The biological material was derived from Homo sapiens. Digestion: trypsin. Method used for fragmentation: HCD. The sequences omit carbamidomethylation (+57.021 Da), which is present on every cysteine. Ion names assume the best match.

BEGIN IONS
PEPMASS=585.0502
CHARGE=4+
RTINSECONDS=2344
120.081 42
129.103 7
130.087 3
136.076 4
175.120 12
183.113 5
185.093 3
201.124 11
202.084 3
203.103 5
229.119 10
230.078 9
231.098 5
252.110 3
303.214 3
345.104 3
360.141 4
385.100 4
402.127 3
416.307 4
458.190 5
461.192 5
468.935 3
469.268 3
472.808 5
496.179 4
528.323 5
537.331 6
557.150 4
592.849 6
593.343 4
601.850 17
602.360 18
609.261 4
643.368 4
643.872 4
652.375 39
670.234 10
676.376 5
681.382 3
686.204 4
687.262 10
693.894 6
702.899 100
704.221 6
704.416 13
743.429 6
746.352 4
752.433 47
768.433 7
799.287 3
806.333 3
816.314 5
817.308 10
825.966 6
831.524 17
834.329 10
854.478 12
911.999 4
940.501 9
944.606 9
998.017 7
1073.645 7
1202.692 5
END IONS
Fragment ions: immonium F = 120.081, y1 = 175.120, int(TT-H2O) = 185.093, a2 = 201.124, int(DN-CO) = 202.084, int(TT) = 203.103, b2 = 229.119, int(DN) = 230.078, int(TE) = 231.098, y2 = 303.214, int(DND) = 345.104, int(TEE) = 360.141, int(DNDG) = 402.127, b4 = 458.190, int(TTEE) = 461.192, y11+++ = 468.935, y11+++ M+1 = 469.268, y7++ = 472.808, y8-H2O++ = 528.323, y8++ = 537.331, y9-H2O++ = 592.849, y9-NH3++ = 593.343, y9++ = 601.850, y10-H2O++ = 643.368, y10-H2O++ M+1 = 643.872, y10++ = 652.375, b7-NH3 = 670.234, b7 = 687.262, y11-H2O++ = 693.894, y11++ = 702.899, y12-H2O++ = 743.429, y12++ = 752.433, a8 = 806.333, b8-H2O = 816.314, b8-NH3 = 817.308, y13++ = 825.966, y6 = 831.524, b8 = 834.329, y14++ = 854.478, y15++ = 911.999, y16++ = 940.501, y7 = 944.606, y17++ = 998.017, y8 = 1073.645, y9 = 1202.692
Leading candidate: IDNDGDGFVTTEELKTWIKR
ID confidence: 0.99
Modifications: none
Monoisotopic mass: 2336.1648 Da
Explained intensity: 83%
Protein: Reticulocalbin-1 (RCN1, Q15293)
Taxon: Homo sapiens
Observed mass: 2336.172 Da